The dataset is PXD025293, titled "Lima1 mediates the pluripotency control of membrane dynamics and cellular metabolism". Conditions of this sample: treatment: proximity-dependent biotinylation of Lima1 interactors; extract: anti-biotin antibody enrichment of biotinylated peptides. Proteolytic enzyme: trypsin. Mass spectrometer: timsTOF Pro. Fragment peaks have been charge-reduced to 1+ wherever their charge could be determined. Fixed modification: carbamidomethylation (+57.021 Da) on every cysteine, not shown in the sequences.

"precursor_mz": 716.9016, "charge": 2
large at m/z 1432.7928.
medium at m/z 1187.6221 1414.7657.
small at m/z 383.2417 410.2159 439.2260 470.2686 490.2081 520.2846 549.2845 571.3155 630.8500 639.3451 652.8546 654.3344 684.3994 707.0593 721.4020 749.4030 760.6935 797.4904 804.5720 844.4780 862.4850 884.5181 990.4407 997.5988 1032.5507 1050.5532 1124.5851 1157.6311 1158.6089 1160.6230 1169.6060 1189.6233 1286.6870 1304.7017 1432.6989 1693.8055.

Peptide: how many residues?
12 amino acid residues.

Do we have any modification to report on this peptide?
The answer is no.

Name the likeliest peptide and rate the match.
KFCLSILTSHVK
Estimated probability: 99%
Runners-up: none found

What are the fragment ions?
- 1432.79: prec
- 1187.62: b10
- 884.52: y8
- 1169.61: b10-H2O
- 571.32: y5
- 1157.63: y10
- 997.60: y9
- 1286.69: b11
- 749.40: b6
- 684.40: y6
- 652.85: y11++
- 549.28: b4
- 1032.55: b9-H2O
- 1304.70: y11
- 1050.55: b9
- 439.23: internal-LTSH
- 470.27: y4
- 862.49: b7
- 721.40: a6
- 383.24: y3
- 797.49: y7
- 844.48: b7-H2O

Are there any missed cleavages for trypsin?
1; cleavage was missed after K1.

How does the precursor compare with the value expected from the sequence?
The theoretical m/z is 716.9027, which gives an error of -1.5 ppm.

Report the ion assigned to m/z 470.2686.
The signal at m/z 470.2686 is annotated y4: the last 4 residues (SHVK), charge 1+.

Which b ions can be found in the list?
b4, b6, b7, b9, b10 and b11.